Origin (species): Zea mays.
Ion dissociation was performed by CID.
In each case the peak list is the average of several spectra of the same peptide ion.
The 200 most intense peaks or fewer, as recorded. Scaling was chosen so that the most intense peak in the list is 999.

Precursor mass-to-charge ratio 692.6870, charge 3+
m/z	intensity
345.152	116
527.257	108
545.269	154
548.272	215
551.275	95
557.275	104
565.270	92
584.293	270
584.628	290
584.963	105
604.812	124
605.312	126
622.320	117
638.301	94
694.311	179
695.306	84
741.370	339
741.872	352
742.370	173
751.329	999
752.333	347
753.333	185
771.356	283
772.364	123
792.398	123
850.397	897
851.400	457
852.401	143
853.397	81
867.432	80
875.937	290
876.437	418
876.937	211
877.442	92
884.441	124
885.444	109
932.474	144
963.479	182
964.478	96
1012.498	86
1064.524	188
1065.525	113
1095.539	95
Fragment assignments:
345.152 b3
527.257 b5-18
545.269 b5
565.270 y5
694.311 y6
695.306 y6 isotope
751.329 y7
752.333 y7 isotope
753.333 y7 2nd isotope
771.356 b7
772.364 b7 isotope
850.397 y8
851.400 y8 isotope
852.401 y8 2nd isotope
853.397 y8 3rd isotope
884.441 b8
885.444 b8 isotope
963.479 y9
964.478 y9 isotope
1012.498 b9
1064.524 y10
1065.525 y10 isotope
1095.539 b10-18
Putative peptide: IC[Carbamidomethyl]AISPELQTIVGETAMSR (prob. 99%)
Formula: C87H150N24O30S2; Theoretical neutral mass: 2075.0391 Da; Explained intensity: 58%; Bonds covered: 10 of 18